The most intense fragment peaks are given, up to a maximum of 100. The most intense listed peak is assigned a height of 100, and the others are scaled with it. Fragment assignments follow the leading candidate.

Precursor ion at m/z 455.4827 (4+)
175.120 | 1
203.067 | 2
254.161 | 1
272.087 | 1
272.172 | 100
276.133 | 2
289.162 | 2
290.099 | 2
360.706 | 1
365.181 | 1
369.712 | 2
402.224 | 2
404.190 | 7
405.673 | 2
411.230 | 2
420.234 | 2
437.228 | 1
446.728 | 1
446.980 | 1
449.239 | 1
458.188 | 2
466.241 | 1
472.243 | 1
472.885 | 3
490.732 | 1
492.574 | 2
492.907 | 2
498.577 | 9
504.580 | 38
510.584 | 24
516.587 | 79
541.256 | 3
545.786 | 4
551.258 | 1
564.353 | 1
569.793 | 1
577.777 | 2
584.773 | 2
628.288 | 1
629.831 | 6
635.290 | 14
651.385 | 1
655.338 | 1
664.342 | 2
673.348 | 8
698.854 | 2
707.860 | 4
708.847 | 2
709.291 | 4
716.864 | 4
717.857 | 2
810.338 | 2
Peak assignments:
175.120: y1
203.067: internal SD
254.161: y2-H2O
272.087: internal SSD-H2O
272.172: y2
290.099: internal SSD
360.706: b7-H2O++
365.181: y7++
369.712: b7++
411.230: b8-H2O++
420.234: b8++
449.239: b13+++
458.188: internal PASSD
490.732: y9++
516.587: b15+++
541.256: y10++
545.786: b10++
564.353: b5
584.773: y11++
628.288: y12++
629.831: b12++
651.385: b6
664.342: b13-H2O++
673.348: b13++
707.860: b14-H2O++
716.864: b14++
Leading candidate: LLHLSSSTNHPASSDPR (very high)
PTMs: none; Elemental formula: C76H123N25O27; Calculated monoisotopic mass: 1817.9020 Da; Intensity explained: 65%; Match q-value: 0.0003; Source protein: Cyclin-dependent kinase-like 5 (Cdkl5, Q3UTQ8); Position in protein: 842-858; Species: Mus musculus

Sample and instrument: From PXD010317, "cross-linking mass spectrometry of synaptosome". The biological material was derived from Mus musculus. Sample details: run type: fraction series; strain: C57BL/6; material: hippocampus; extract: synaptosome fraction; treatment: DSSO cross-linking; fraction: SCX fraction 19. Proteins were cut into peptides with trypsin. MS instrument: LTQ Orbitrap Elite | fragmentation: CID.